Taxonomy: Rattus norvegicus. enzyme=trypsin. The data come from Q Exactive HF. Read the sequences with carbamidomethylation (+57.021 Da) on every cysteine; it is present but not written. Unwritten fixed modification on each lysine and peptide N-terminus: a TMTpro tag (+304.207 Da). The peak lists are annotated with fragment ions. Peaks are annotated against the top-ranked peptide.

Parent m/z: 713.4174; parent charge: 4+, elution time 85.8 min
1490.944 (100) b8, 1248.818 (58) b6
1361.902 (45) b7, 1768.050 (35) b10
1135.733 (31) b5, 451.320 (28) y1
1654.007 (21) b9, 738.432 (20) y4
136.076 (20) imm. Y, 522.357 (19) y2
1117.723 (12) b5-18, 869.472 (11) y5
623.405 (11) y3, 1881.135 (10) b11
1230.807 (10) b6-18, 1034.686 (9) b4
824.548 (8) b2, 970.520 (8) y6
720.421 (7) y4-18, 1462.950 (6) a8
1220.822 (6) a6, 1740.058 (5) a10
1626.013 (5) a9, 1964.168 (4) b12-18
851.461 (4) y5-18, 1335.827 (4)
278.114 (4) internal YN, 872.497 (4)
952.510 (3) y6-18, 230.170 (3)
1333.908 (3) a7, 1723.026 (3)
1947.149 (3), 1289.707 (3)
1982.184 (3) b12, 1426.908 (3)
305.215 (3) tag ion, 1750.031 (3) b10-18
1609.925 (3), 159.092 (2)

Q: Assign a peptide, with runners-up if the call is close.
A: SKPLTLLEYNLTMDTAK
Estimated probability: 0.99